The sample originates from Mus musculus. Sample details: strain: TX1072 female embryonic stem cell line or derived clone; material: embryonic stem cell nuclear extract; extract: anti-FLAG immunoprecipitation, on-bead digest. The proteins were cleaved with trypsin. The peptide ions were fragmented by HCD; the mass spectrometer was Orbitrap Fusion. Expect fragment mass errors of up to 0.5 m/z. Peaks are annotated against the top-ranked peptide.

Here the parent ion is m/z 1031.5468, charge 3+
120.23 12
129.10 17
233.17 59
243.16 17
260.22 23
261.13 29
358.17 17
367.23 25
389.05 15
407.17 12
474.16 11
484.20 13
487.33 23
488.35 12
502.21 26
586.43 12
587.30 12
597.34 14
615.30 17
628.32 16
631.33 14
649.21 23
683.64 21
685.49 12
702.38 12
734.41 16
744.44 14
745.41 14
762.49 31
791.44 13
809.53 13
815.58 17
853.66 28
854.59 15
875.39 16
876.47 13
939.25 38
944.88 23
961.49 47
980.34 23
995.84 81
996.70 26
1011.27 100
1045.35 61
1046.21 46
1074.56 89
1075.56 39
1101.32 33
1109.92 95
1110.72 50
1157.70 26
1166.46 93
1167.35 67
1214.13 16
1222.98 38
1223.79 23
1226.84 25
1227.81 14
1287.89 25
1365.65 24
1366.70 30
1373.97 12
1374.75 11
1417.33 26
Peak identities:
y2 260.22
y4 487.33
y5 586.43
y6 685.49
y12 1365.65
y12++ 683.64
y15++ 853.66
y18++ 995.84
y19++ 1045.35
y20++ 1109.92
y21++ 1166.46
y22++ 1222.98
y22+++ 815.58
b2 261.13
b6 649.21
b7 762.49
b8 875.39
y1-H2O 129.10
b5-H2O 502.21
b6-H2O 631.33
b7-H2O 744.44
a2 233.17
b2-H2O or y2-NH3 243.16
F immonium 120.23
Best candidate: LFSGDELLEVNGINLLGENHQDVVNILK, probability 90%
Theoretical neutral mass: 3091.6190 Da; Precursor mass error: -0.1 ppm; Backbone bonds with an ion: 12 of 27; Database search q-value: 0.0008; From protein: Multiple PDZ domain protein (Mpdz, Q8VBX6); Location: 586-613; Taxon: Mus musculus; Order not shown by the fragments: L1-F2, S3-E6, N11-I13, N14-L16, G17-D22, N25-I26, L27-K28